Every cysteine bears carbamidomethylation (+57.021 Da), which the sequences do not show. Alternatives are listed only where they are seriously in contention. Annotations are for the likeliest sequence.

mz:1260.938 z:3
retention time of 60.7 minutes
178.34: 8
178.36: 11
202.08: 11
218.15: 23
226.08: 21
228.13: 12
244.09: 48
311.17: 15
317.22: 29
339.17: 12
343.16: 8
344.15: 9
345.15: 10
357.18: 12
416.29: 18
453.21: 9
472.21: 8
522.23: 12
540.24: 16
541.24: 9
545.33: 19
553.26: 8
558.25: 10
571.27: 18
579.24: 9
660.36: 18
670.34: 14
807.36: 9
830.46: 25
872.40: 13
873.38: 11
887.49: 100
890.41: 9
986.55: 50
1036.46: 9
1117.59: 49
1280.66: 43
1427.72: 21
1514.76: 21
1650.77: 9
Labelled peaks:
* 218.15 = y2
* 317.22 = y3
* 416.29 = y4
* 545.33 = y5
* 660.36 = y6
* 830.46 = y8
* 887.49 = y9
* 986.55 = y10
* 1117.59 = y11
* 1280.66 = y12
* 1427.72 = y13
* 1514.76 = y14
* 244.09 = b2
* 357.18 = b3
* 558.25 = b5
* 890.41 = b8
* 226.08 = b2-H2O
* 339.17 = b3-H2O
* 453.21 = b4-H2O
* 540.24 = b5-H2O
* 872.40 = b8-H2O
* 873.38 = b8-NH3
* 202.08 = NS internal
* 228.13 = NI internal
* 343.16 = GGID internal
* 344.15 = DDL internal
Sequences that fit: {"ENINSFQGLLDGKYDDLSEQSFYMVGGIDEVVAK": 0.90}
Modified residues: none | Chemical formula: C167H254N40O58S | Theoretical neutral mass: 3779.7876 Da | Intensity explained: 81% | Bonds covered: 16 of 33 | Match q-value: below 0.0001 | Observed mass: 3779.792 Da | Stretches of unproven order: E1-N2, N4-S5, F6-G8, L9-Q20, G27-I28, A33-K34

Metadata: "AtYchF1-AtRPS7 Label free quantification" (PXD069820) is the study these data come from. Sample species: Arabidopsis thaliana. Digestion was done with trypsin. The fragmentation method was HCD, and the measurements were made on Orbitrap Fusion Lumos.